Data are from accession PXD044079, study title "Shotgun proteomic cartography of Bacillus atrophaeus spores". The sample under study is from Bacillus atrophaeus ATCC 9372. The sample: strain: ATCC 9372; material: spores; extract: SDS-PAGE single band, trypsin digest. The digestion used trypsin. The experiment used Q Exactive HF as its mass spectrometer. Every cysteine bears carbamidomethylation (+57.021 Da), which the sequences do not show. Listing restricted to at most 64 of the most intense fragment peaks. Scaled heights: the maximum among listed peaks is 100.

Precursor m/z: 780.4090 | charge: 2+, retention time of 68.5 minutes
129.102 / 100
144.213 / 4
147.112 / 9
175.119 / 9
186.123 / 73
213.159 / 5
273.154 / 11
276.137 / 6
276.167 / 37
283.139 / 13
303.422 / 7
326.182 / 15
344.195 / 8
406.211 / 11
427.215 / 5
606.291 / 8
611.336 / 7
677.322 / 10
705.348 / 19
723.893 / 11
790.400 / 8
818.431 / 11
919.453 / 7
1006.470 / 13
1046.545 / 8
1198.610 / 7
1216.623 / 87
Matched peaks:
* 129.102 = y1-18
* 147.112 = y1
* 273.154 = internal-SGK
* 326.182 = b4-18
* 344.195 = b4
* 406.211 = y3
* 427.215 = internal-PLSE
* 606.291 = y5
* 611.336 = internal-PLSELA
* 677.322 = y6
* 790.400 = y7
* 919.453 = y8
* 1006.470 = y9
* 1198.610 = y11-18
* 1216.623 = y11
Peptide candidates:
1. ASGKPLSELAAEMQK | secure, 99%
Modified residues: none; Calculated mass: 1558.8025 Da; Mass error: +0.6 ppm; Share of listed intensity explained: 60%; Cleavages seen: 8 of 14; Source protein: Phosphoglucosamine mutase (glmM, A0ABN3ZIP0); Species: Bacillus atrophaeus; Neutral mass: 1558.803 Da